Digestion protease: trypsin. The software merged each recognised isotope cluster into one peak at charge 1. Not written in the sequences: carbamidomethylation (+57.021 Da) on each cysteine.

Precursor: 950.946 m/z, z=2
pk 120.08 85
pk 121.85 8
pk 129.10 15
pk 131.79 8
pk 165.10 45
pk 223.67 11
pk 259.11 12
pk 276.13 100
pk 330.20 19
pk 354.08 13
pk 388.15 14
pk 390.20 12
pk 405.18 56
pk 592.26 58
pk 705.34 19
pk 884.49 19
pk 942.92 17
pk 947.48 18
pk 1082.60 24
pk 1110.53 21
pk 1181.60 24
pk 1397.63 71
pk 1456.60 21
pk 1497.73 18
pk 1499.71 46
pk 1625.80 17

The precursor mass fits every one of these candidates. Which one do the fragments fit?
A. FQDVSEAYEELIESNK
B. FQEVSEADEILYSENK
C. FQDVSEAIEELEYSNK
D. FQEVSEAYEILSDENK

The answer is D.

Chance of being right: 99%
Marked peaks: immonium F at 120.08, y1-H2O at 129.10, b2-NH3 at 259.11, b2 at 276.13, b3-NH3 at 388.15, y3 at 390.20, b3 at 405.18, y5 at 592.26, y6 at 705.34, y8 at 947.48, y9 at 1110.53, y12 at 1397.63